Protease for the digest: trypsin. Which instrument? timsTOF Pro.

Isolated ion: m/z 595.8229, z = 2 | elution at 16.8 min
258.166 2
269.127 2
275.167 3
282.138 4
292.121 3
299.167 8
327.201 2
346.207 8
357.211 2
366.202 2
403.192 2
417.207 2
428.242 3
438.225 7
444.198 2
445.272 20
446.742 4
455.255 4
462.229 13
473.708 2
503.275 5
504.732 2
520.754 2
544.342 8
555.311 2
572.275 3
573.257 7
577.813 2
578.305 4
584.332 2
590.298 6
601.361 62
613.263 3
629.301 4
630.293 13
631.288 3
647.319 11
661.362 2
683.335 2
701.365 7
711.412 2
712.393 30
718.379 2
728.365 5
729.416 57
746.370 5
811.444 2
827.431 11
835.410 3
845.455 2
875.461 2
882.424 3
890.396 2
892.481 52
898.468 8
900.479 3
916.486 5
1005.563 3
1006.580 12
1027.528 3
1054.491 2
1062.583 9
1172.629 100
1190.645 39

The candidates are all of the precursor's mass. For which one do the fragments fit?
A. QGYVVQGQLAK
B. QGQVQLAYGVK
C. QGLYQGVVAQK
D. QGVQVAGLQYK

Choice C (QGLYQGVVAQK). The b and y ion matches total 2 for A, 2 for B, 17 for C and 2 for D.

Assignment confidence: almost certain
Annotation: 275.167: y2 | 282.138: b3-NH3 | 299.167: b3 | 327.201: int. GVVA | 346.207: y3 | 428.242: y4-NH3 | 438.225: y8-NH3^2 | 445.272: y4 | 446.742: y8^2 | 462.229: b4 | 544.342: y5 | 572.275: b5-H2O | 573.257: b5-NH3 | 584.332: y6-NH3 | 590.298: b5 | 601.361: y6 | 629.301: b6-H2O | 630.293: b6-NH3 | 647.319: b6 | 712.393: y7-NH3 | 718.379: a7 | 728.365: b7-H2O | 729.416: y7 | 746.370: b7 | 827.431: b8-H2O | 845.455: b8 | 875.461: y8-NH3 | 892.481: y8 | 898.468: b9-H2O | 916.486: b9 | 1005.563: y9 | 1027.528: b10-NH3 | 1062.583: y10 | 1190.645: parent